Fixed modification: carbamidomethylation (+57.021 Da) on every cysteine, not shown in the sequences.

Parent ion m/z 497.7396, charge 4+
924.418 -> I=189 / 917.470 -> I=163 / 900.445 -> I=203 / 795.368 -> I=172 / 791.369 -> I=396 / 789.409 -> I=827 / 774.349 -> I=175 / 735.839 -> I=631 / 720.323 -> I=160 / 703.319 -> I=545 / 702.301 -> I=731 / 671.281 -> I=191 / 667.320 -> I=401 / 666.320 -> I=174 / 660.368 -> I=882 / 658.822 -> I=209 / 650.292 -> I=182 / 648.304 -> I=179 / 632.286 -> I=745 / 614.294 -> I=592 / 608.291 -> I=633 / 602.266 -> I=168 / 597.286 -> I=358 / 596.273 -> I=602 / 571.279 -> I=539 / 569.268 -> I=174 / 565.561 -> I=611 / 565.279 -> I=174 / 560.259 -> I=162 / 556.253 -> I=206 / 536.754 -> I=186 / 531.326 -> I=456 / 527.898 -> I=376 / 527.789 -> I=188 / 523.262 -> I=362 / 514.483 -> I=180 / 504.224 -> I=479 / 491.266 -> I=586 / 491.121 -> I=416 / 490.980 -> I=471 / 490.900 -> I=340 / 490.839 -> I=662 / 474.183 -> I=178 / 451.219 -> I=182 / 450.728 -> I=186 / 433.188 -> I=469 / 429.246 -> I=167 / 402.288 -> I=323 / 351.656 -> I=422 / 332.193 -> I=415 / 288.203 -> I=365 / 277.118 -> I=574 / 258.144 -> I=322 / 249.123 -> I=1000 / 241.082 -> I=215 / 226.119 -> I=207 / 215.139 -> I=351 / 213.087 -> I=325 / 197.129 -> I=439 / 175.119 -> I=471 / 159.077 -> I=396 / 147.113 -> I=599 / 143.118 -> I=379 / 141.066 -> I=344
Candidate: FELQHGTEEQQ(deam)EEVRK
Posterior probability: 0.98
Formula: C84H130N24O32
Precursor mass error: +0.5 ppm
Share of listed intensity explained: 33%
Cleavages seen: 9 of 15
Protein: Pre-mRNA-processing factor 6 (PRPF6, O94906)
Organism: Homo sapiens
Order not fixed by the main ion series: L3-Q4, G6-E9, E13-R15
Fragment ions:
147.11 y1
531.33 y4
660.37 y5
789.41 y6
917.47 y7
667.32 y11^2+
735.84 y12^2+
490.90 y12^3+
571.28 y14^3+
614.29 y15^3+
277.12 b2
900.45 y7-NH3
450.73 y7-NH3^2+
791.37 y13-NH3^2+
924.42 b8-H2O
249.12 a2

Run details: Sample organism: Homo sapiens. Recorded for this sample: strain: NB4; material: cells; medium: RPMI-1640; method: label-free nanoLC-MS/MS, Q Exactive, Top10 HCD. Enzyme used for proteolysis: trypsin. The experiment used HCD for fragmentation.